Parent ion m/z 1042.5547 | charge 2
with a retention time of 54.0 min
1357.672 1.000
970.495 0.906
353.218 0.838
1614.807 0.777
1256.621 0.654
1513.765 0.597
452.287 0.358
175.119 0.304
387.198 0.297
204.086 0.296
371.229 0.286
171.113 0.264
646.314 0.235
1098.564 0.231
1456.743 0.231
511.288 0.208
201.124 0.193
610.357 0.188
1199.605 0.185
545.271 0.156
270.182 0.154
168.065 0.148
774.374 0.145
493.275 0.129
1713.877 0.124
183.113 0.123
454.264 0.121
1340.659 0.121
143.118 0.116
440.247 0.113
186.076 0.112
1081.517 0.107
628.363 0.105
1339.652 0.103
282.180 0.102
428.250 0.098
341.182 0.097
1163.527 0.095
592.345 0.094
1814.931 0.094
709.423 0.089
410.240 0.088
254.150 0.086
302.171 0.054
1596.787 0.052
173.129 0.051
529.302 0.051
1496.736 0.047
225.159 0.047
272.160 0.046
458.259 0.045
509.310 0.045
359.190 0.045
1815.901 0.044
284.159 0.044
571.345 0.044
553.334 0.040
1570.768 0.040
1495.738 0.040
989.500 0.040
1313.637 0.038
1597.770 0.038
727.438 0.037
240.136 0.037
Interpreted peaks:
| m/z | ion |
|---|---|
| 1357.672 | y13 |
| 970.495 | y9 |
| 353.218 | b4-H2O |
| 1614.807 | y16 |
| 1256.621 | y12 |
| 1513.765 | y15 |
| 452.287 | b5-H2O |
| 175.119 | y1 |
| 387.198 | y3 |
| 371.229 | b4 |
| 171.113 | b2 |
| 646.314 | y6 |
| 1098.564 | y10 |
| 1456.743 | y14 |
| 201.124 | int(VT) |
| 610.357 | b7-H2O |
| 1199.605 | y11 |
| 545.271 | y5 |
| 270.182 | b3 |
| 774.374 | y7 |
| 1713.877 | y17 |
| 183.113 | int(VT-H2O) |
| 1340.659 | y13-NH3 |
| 143.118 | a2 |
| 1081.517 | y10-NH3 |
| 628.363 | b7 |
| 1339.652 | y13-H2O |
| 1814.931 | y18 |
| 709.423 | b8-H2O |
| 302.171 | int(TVT) |
| 1596.787 | y16-H2O |
| 173.129 | int(VT-CO) |
| 1496.736 | y15-NH3 |
| 359.190 | int(TVTG) |
| 284.159 | int(TVT-H2O) |
| 571.345 | b6 |
| 553.334 | b6-H2O |
| 1495.738 | y15-H2O |
| 1597.770 | y16-NH3 |
| 727.438 | b8 |
Call: AVVTVTGVTGTQPVQTGTPDR - 0.99
Formula: C88H150N26O32
Calculated mass: 2083.0909 Da
Precursor error: +1.9 ppm
Bond coverage: 16 of 20
Taxon: Dreissena polymorpha
Measured neutral mass: 2083.095 Da
Order taken from the database: A1-V2, P13-V14, G17-T18, P19-D20

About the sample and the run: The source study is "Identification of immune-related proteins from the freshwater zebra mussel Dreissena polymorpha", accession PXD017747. The origin of the sample is Dreissena polymorpha. Proteolysis: trypsin. Acquisition was done on Q Exactive HF.